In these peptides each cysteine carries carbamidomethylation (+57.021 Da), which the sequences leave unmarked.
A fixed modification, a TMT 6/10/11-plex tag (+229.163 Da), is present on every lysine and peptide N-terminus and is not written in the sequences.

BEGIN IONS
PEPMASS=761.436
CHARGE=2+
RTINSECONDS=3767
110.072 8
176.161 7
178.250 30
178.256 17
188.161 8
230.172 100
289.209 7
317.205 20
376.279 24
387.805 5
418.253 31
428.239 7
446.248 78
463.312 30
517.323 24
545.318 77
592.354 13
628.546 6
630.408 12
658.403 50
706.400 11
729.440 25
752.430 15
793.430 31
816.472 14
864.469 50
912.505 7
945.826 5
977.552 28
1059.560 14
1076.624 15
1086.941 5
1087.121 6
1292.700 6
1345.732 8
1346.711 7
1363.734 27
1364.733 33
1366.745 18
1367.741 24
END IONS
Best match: SEVIASNESK
Assignment confidence: confident, 99%
Mods: only the fixed ones | Elemental formula: C59[13C]8H114N14[15N]2O23 | Share of listed intensity explained: 76% | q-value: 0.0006 | Protein match: Putative cell wall binding repeat 2-containing protein (Dhaf_4483, B8FWI6) | Location: 635-644 | Organism: Desulfitobacterium hafniense | Peptide ends: one end was not made by the enzyme
Matched peaks: 230.172 = whole tag; 289.209 = a(1); 317.205 = b(1); 376.279 = y(1); 418.253 = a(2); 428.239 = b(2)-H2O; 446.248 = b(2); 463.312 = y(2); 517.323 = a(3); 545.318 = b(3); 592.354 = y(3); 630.408 = a(4); 658.403 = b(4); 706.400 = y(4); 729.440 = b(5); 752.430 = precursor-H2O(2+); 793.430 = y(5); 816.472 = b(6); 864.469 = y(6); 912.505 = b(7)-H2O; 977.552 = y(7); 1059.560 = b(8); 1076.624 = y(8)

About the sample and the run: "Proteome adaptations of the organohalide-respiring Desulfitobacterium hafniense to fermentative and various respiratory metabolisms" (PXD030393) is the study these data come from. This one is from Desulfitobacterium hafniense DCB-2. Recorded for this sample: strain: DCB-2; material: cells; extract: OFF-Gel peptide fraction; fraction: 01. Peptides were generated by digestion with trypsin. Instrument: Orbitrap Fusion Lumos; fragmentation: HCD.